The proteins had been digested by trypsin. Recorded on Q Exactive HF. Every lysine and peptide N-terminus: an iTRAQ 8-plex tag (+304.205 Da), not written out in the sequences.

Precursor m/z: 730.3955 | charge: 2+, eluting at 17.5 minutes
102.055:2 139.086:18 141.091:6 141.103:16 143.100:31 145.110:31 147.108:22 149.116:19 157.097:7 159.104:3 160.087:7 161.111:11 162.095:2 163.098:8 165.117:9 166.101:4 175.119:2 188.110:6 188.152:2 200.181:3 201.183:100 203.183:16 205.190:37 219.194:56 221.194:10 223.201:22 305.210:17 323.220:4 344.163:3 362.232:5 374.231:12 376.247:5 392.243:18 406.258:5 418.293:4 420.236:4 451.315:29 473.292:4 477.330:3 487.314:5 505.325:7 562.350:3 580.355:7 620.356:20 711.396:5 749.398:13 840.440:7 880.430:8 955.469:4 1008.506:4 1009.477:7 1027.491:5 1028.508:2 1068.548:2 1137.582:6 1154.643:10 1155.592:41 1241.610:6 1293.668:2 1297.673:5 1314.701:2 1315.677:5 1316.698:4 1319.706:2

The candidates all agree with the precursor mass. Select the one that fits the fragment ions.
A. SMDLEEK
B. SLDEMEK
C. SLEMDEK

Answer B: SLDEMEK. Matches (b and y ions) = 6 for A, 12 for B and 8 for C.

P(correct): 0.99
Ion assignments:
451.32: y1+
580.36: y2+
711.40: y3+
840.44: y4+
955.47: y5+
1068.55: y6+
392.24: b1+
505.33: b2+
620.36: b3+
749.40: b4+
880.43: b5+
1009.48: b6+
562.35: y2-H2O+
487.31: b2-H2O+
477.33: a2+
102.06: imm E
305.21: tag ion